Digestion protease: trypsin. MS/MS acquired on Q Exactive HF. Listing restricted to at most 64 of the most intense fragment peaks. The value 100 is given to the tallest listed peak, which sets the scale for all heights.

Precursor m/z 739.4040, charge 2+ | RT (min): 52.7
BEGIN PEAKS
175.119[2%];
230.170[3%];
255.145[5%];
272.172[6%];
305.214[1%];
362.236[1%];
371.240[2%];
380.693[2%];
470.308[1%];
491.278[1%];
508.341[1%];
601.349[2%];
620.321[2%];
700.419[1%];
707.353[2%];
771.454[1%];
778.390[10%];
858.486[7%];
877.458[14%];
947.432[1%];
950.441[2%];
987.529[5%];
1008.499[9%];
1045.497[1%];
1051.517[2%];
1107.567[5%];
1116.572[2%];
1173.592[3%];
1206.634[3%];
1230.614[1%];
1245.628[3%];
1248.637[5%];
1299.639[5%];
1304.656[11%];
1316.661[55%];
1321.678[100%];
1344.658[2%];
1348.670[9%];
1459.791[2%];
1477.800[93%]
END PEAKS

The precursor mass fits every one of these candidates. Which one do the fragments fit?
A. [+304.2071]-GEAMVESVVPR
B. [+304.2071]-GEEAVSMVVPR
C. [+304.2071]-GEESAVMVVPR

[+304.2071]-GEESAVMVVPR (C).

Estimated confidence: very strong, 99%
Ion assignments: y1 at 175.119, y2 at 272.172, y3 at 371.240, y4 at 470.308, y5 at 601.349, y6 at 700.419, y7 at 771.454, y8 at 858.486, y9 at 987.529, y10 at 1116.572, b1 at 362.236, b2 at 491.278, b3 at 620.321, b4 at 707.353, b5 at 778.390, b6 at 877.458, b7 at 1008.499, b8 at 1107.567, b9 at 1206.634, y2-NH3 at 255.145, prec at 1477.800, cleaved tag at 305.214